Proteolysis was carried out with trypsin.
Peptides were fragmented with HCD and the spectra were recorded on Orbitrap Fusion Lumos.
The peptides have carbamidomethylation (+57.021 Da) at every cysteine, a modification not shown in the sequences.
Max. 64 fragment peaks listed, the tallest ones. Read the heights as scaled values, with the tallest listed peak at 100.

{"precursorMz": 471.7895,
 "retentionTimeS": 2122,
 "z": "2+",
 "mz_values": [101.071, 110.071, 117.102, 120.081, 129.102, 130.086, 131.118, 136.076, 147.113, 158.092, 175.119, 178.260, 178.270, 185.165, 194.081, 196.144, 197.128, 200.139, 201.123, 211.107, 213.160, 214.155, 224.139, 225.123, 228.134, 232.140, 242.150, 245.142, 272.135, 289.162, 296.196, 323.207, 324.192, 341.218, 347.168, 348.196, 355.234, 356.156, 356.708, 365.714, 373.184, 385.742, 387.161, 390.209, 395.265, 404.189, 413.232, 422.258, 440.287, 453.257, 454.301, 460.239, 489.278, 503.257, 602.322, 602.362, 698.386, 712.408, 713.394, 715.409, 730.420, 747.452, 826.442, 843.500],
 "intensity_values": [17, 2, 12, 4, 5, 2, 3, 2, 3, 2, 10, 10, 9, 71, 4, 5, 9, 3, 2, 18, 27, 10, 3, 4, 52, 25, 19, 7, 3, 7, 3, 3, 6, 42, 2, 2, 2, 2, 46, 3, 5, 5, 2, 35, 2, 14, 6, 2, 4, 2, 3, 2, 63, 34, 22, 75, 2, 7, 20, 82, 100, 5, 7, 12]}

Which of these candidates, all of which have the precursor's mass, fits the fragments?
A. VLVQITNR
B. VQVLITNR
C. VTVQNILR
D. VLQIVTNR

VLQIVTNR, labeled D. The number of matched b and y ions is 9 for A, 7 for B, 4 for C and 13 for D.

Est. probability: 0.99
Assigned peaks:
  175.119 y1+
  289.162 y2+
  390.209 y3+
  489.278 y4+
  245.142 y4++
  602.362 y5+
  730.420 y6+
  365.714 y6++
  843.500 y7+
  422.258 y7++
  213.160 b2+
  341.218 b3+
  454.301 b4+
  158.092 y1-NH3+
  272.135 y2-NH3+
  373.184 y3-NH3+
  712.408 y6-H2O+
  713.394 y6-NH3+
  356.708 y6-H2O++
  323.207 b3-H2O+
  324.192 b3-NH3+
  185.165 a2+
  201.123 internal VT
  214.155 internal LQ-CO
  242.150 internal LQ
  355.234 internal LQI
  101.071 imm(Q)
Probable co-eluting peptide: VQLVVGDGR, charge 2, m/z 471.77; its peaks: b2+ 228.134, y2+ 232.140, y3+ 347.168, y4+ 404.189, b4+ 440.287, y5+ 503.257, y6+ 602.322, y7+ 715.409